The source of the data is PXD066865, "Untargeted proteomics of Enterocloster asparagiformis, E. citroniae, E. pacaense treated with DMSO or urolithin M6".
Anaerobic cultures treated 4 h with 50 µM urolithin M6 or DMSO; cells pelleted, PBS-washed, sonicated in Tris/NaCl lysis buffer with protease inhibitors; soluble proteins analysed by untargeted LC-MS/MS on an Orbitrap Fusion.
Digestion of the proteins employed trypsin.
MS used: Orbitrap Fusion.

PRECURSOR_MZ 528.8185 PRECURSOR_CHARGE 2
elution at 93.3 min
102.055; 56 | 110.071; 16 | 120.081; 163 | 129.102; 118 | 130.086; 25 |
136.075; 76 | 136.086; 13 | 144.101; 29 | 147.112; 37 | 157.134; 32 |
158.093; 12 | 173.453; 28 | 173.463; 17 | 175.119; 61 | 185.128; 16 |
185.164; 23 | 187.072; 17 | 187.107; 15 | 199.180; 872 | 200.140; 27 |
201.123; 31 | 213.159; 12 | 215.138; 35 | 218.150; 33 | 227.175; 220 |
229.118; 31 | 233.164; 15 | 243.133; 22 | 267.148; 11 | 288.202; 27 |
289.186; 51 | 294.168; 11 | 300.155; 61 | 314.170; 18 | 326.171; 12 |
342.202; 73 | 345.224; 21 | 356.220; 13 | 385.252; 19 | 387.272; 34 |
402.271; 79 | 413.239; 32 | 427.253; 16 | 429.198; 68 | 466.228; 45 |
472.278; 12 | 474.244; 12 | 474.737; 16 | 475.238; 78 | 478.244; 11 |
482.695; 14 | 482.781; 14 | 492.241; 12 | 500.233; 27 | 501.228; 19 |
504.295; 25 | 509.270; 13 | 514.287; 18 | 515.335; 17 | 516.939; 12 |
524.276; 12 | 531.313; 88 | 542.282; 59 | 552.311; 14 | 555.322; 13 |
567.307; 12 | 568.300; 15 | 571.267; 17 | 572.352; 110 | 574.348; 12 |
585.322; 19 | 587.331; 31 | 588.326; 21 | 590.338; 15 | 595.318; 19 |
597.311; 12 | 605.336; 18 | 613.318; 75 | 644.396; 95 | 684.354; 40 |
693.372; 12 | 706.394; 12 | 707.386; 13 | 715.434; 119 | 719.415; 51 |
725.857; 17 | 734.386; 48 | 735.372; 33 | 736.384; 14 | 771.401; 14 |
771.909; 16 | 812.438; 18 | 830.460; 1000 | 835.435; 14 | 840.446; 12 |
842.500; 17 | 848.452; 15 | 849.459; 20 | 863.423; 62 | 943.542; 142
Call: IIDAIELAAK
Match confidence: 99%
Competing matches: none found
Modifications: none | Formula: C48H85N11O15 | Mass error: -0.2 ppm | Bonds covered: 9 of 9 | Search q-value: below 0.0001 | From protein: Selenium-dependent molybdenum hydroxylase 1 (CLOSTASPAR_03232, C0D1U3) | Protein positions: 134-143 | Species: [Clostridium] asparagiforme | Observed mass: 1055.622 Da
Ions assigned: 102.055 -> immonium E, 129.102 -> y1-H2O, 130.086 -> y1-NH3, 147.112 -> y1, 157.134 -> internal-AI-CO, 185.128 -> internal-AI, 187.072 -> internal-DA, 199.180 -> a2, 200.140 -> y2-H2O, 201.123 -> y2-NH3, 215.138 -> internal-IE-CO, 218.150 -> y2, 227.175 -> b2, 229.118 -> internal-ID, 243.133 -> internal-IE, 289.186 -> y3, 300.155 -> internal-IDA, 314.170 -> internal-AIE, 342.202 -> b3, 356.220 -> internal-IEL, 402.271 -> y4, 413.239 -> b4, 427.253 -> internal-AIEL, 429.198 -> internal-DAIE, 472.278 -> y9^2+, 514.287 -> y5-NH3, 531.313 -> y5, 644.396 -> y6, 715.434 -> y7, 830.460 -> y8, 943.542 -> y9